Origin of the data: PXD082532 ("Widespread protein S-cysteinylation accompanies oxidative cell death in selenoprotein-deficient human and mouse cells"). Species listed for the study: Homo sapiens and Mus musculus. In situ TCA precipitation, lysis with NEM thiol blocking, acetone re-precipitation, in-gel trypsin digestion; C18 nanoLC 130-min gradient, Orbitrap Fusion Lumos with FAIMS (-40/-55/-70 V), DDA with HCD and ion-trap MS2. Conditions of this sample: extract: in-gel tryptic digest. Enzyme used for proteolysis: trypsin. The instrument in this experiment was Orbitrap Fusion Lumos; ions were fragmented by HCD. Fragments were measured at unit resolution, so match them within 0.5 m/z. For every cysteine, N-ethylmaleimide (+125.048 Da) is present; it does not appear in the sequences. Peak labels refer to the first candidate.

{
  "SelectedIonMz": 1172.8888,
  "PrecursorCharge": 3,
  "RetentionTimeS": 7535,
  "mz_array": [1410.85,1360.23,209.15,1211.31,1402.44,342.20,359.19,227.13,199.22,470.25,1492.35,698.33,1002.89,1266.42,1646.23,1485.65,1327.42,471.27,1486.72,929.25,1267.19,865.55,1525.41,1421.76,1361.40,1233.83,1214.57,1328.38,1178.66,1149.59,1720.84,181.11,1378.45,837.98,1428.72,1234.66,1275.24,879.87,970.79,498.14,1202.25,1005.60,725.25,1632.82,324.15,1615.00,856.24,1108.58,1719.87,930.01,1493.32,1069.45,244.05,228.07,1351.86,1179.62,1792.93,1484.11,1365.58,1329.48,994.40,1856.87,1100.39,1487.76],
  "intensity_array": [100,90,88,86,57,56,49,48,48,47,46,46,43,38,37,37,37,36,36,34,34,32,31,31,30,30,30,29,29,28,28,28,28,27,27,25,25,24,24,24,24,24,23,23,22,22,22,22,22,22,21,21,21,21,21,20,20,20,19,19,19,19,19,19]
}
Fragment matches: 865.55 = y7, 1428.72 = y14, 1485.65 = y15 +G, 1632.82 = y16 +F, 1719.87 = y17 +S, 1856.87 = y18 +H, 929.25 = y18^2+, 1002.89 = y19^2+ +F, 1108.58 = y21^2+ +LV, 1646.23 = y30^2+, 227.13 = b2 +[+42.0106]-LA, 342.20 = b3 +D, 470.25 = b4 +Q, 698.33 = b5 +C, 856.24 = b7 +TG, 209.15 = b2-H2O, 324.15 = b3-H2O, 199.22 = a2, 1069.45 = y9 or a9, 1486.72 = y15 isotope, 1720.84 = y17 isotope
Interpretation: [+42.0106]-LADQCTGLQGFLVFHSFGGGTGSGFTSLLM[+15.9949]ER (prob. 40%)